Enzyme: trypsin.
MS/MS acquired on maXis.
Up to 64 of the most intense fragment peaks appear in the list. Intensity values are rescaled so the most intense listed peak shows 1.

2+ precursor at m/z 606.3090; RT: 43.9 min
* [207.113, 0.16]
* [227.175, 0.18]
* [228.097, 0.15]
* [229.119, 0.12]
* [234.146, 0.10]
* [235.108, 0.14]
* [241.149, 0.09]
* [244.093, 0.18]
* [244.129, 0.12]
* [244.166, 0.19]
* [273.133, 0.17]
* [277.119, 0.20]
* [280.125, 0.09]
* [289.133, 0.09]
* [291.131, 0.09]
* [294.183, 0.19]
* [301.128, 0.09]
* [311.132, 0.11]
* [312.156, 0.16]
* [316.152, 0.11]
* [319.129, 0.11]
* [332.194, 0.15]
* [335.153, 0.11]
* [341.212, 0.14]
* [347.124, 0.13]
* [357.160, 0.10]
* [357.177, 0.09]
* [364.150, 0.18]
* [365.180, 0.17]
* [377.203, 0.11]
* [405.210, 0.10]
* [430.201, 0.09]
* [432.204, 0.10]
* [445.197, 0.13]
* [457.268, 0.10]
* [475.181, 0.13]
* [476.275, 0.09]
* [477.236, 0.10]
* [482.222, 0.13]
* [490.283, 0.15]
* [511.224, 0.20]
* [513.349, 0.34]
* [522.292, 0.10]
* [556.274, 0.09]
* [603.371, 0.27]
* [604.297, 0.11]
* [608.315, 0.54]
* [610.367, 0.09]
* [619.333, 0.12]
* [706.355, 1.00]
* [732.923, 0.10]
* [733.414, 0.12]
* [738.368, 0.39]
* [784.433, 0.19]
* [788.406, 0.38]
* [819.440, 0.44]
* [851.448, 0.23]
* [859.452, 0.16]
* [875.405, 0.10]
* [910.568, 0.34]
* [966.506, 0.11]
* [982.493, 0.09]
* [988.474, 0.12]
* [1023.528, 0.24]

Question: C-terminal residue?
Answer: R, that is, arginine.

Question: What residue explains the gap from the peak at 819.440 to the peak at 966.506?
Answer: The distance between the peaks is 147.066, which fits the residue mass of phenylalanine (F), 147.068.

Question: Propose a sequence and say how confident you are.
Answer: STGFISEAIMR
P(correct): 99%

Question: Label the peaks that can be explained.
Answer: 706.355 (y6), 819.440 (y7), 1023.528 (y9), 490.283 (y4), 228.097 (b3-H2O), 966.506 (y8), 477.236 (int(FISE)), 289.133 (y2-NH3)

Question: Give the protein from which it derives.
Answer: Nitrate reductase [NADH] 2 (NIA2, P11035), residues 863 to 873 (other genes whose proteins hold it: 3).

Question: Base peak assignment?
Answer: m/z 706.355 corresponds to y6, i.e. the last 6 residues (SEAIMR), charge 1+.

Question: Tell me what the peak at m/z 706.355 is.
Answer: The ion y6 gives the peak at m/z 706.355; it corresponds to the last 6 residues (SEAIMR), charge 1+.